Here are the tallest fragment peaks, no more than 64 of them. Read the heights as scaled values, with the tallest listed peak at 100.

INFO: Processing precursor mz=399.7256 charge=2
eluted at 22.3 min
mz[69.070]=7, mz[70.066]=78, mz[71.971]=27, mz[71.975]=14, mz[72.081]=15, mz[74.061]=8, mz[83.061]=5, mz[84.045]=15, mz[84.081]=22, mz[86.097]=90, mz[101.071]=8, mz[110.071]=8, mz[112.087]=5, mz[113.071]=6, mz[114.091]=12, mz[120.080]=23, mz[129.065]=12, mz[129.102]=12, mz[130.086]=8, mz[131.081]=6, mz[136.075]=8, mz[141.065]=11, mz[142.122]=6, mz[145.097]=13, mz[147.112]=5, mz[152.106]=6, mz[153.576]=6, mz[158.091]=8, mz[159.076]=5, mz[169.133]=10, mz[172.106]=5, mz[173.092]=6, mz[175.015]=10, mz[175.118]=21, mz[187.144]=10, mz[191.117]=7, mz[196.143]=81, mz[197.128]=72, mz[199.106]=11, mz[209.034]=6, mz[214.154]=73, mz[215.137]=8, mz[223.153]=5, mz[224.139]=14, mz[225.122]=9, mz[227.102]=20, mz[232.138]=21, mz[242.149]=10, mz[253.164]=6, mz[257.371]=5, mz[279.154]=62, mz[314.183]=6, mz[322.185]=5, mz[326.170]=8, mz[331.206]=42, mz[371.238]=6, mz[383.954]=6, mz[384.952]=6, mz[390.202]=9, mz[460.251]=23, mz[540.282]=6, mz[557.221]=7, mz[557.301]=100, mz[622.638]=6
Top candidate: QLPEVGR [high, 99%]
Modifications: none | Chemical formula: C34H59N11O11 | Share of listed intensity explained: 56% | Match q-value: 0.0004 | From protein: Sec-independent protein translocase protein TatA (tatA, A0A0K2GIN4) | Protein positions: 24-30 | Taxon: Nitrospira moscoviensis | Order not fixed by the main ion series: Q1-L2
Peak identities:
mz[69.070]=7 n/a, mz[70.066]=78 Imm-P, mz[71.971]=27 n/a, mz[71.975]=14 n/a, mz[72.081]=15 Imm-V, mz[74.061]=8 n/a, mz[83.061]=5 n/a, mz[84.045]=15 Imm-E-H2O, mz[84.081]=22 n/a, mz[86.097]=90 Imm-L/I, mz[101.071]=8 a1, mz[110.071]=8 n/a, mz[112.087]=5 Imm-R-NH3, mz[113.071]=6 n/a, mz[114.091]=12 n/a, mz[120.080]=23 n/a, mz[129.065]=12 n/a, mz[129.102]=12 n/a, mz[130.086]=8 n/a, mz[131.081]=6 n/a, mz[136.075]=8 n/a, mz[141.065]=11 n/a, mz[142.122]=6 n/a, mz[145.097]=13 n/a, mz[147.112]=5 n/a, mz[152.106]=6 n/a, mz[153.576]=6 n/a, mz[158.091]=8 y1-NH3, mz[159.076]=5 n/a, mz[169.133]=10 n/a, mz[172.106]=5 n/a, mz[173.092]=6 n/a, mz[175.015]=10 n/a, mz[175.118]=21 y1, mz[187.144]=10 n/a, mz[191.117]=7 n/a, mz[196.143]=81 n/a, mz[197.128]=72 n/a, mz[199.106]=11 int(PE-CO), mz[209.034]=6 n/a, mz[214.154]=73 a2, mz[215.137]=8 n/a, mz[223.153]=5 n/a, mz[224.139]=14 b2-H2O, mz[225.122]=9 b2-NH3, mz[227.102]=20 int(PE), mz[232.138]=21 y2, mz[242.149]=10 b2, mz[253.164]=6 n/a, mz[257.371]=5 n/a, mz[279.154]=62 y5²⁺, mz[314.183]=6 y3-NH3, mz[322.185]=5 n/a, mz[326.170]=8 int(PEV), mz[331.206]=42 y3, mz[371.238]=6 n/a, mz[383.954]=6 n/a, mz[384.952]=6 n/a, mz[390.202]=9 n/a, mz[460.251]=23 y4, mz[540.282]=6 n/a, mz[557.221]=7 n/a, mz[557.301]=100 y5, mz[622.638]=6 n/a

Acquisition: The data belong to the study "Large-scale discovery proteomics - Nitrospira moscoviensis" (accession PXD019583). Biological source: Nitrospira moscoviensis. Sample conditions: run type: fraction series; strain: M-1; genome: NZ_CP011801.1; material: cells; medium: NOB mineral salts medium with nitrite; setting: membrane bioreactor, steady state; extract: soluble protein fraction, high pH reversed-phase fractionated; fraction: high pH fraction 8. The proteins were cleaved with trypsin. Instrument = Q Exactive.